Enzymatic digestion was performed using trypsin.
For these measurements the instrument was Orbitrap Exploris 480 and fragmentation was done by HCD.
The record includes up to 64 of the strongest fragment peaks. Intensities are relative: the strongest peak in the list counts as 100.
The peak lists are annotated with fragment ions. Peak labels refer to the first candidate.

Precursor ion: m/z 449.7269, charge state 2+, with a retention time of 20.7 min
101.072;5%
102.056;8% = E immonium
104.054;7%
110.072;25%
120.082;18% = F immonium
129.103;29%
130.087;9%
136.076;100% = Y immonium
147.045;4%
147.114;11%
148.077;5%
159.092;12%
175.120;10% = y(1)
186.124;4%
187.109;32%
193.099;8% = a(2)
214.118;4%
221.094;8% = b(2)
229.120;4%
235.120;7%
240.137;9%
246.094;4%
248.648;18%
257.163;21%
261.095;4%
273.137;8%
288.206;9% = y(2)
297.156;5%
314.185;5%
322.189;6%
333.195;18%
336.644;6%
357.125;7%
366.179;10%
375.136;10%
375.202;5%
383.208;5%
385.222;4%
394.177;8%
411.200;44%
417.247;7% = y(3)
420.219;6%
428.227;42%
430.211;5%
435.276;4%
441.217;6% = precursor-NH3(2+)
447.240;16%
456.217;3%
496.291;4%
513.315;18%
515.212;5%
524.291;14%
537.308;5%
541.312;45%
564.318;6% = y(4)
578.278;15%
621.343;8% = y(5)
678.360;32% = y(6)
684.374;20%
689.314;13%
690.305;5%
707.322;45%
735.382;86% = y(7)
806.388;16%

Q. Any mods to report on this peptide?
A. No modifications to list.

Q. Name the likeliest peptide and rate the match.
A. YGGGFEIR
Reliability: confident, 99%
Next best: none found
Probable co-eluting peptide: KGQNIVEMNWK (3+, m/z 449.57): 147.114 y(1), 186.124 b(2), 314.185 b(3), 333.195 y(2), 428.227 b(4), 447.240 y(3), 541.312 b(5), 578.278 y(4), 707.322 y(5), 806.388 y(6)